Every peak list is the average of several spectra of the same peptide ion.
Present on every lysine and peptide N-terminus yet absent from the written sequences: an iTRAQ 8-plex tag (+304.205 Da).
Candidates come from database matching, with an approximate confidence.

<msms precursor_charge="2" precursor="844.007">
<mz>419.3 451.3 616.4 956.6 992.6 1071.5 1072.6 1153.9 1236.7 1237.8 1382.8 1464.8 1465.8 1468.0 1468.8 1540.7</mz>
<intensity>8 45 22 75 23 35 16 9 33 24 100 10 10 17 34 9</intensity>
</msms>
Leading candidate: LVVDNFLMK
ID confidence: 0.99
PTMs: only the fixed ones
Elemental formula: C64[13C]14H131N17[15N]2O19S
Intensity explained: 58%
Residues whose order the peaks leave open: L1-V3, N5-F6, L7-M8
Interpreted peaks:
451.3	y1
616.4	b3
956.6	y5
992.6	b6
1071.5	y6
1072.6	y6 13C
1236.7	b8
1237.8	b8 13C

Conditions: Sample organism: Arabidopsis thaliana. The spectra were recorded with CID fragmentation. Fragments were measured at unit resolution, so match them within 0.5 m/z.